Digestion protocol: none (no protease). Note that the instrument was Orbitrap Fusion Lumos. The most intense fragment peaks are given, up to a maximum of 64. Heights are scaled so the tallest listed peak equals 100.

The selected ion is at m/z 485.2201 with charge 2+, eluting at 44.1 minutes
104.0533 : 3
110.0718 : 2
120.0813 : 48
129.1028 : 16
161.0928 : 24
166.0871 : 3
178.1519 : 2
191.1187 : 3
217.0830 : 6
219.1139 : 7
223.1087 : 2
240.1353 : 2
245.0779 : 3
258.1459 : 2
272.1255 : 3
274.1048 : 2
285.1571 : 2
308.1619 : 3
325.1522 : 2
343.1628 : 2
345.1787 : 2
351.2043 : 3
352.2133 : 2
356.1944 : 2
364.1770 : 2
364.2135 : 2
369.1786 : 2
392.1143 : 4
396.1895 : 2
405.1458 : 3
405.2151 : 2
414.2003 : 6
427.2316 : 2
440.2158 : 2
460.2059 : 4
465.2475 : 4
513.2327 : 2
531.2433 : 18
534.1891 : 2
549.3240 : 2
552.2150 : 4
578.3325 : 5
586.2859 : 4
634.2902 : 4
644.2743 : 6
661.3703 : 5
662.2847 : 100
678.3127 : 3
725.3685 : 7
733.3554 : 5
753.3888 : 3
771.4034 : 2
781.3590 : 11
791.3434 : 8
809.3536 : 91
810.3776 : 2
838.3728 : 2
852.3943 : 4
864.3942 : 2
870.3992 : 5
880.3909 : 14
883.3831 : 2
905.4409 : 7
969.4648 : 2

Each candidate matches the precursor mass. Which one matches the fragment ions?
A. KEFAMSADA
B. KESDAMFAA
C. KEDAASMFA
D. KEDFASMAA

Answer: B

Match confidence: firm
Matched peaks:
104.0533: immonium M
120.0813: immonium F
161.0928: y2
191.1187: int. FA-CO
217.0830: int. ES
219.1139: int. FA
240.1353: b2-H2O
258.1459: b2
274.1048: int. SDA
308.1619: y3
345.1787: b3
405.1458: int. SDAM
460.2059: b4
513.2327: b5-H2O
531.2433: b5
634.2902: a6
644.2743: b6-H2O
662.2847: b6
781.3590: a7
791.3434: b7-H2O
809.3536: b7
852.3943: a8
880.3909: b8